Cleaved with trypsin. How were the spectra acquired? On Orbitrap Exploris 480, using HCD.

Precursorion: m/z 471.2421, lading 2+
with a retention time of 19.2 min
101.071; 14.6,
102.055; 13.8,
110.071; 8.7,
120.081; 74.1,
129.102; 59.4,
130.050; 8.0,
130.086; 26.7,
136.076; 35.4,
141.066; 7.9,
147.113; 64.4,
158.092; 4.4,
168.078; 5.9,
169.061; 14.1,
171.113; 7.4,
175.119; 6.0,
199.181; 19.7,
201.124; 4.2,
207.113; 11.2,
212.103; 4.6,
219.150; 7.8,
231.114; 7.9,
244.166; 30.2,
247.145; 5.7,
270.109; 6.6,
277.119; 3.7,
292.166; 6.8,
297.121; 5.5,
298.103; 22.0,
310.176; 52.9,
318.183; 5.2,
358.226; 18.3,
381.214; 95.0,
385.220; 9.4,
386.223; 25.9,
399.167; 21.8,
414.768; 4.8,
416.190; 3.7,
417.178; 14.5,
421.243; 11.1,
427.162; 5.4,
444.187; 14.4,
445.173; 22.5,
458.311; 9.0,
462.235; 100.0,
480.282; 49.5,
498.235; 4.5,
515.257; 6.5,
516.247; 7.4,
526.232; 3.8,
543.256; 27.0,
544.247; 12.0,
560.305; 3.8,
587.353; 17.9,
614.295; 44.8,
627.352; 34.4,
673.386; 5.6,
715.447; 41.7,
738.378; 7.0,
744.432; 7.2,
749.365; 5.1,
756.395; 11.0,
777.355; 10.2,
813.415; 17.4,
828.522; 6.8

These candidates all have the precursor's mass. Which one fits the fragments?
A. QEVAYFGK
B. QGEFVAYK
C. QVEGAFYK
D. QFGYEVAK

Option B: QGEFVAYK. Matched b and y ions: 2 for A, 7 for B, 3 for C and 2 for D.

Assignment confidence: 99%
Peak annotations:
101.07 a1
102.06 immonium E
120.08 immonium F
129.10 y1-H2O
130.09 y1-NH3
136.08 immonium Y
147.11 y1
158.09 a2
168.08 b2-H2O
169.06 b2-NH3
171.11 internal VA
219.15 internal FV-CO
247.15 internal FV
277.12 internal EF
292.17 y2-H2O
297.12 b3-H2O
298.10 b3-NH3
310.18 y2
318.18 internal FVA
381.21 y3
444.19 b4-H2O
445.17 b4-NH3
462.24 precursor-H2O²⁺
480.28 y4
543.26 b5-H2O
614.30 b6-H2O
627.35 y5
738.38 y6-H2O
756.40 y6
777.36 b7-H2O
813.42 y7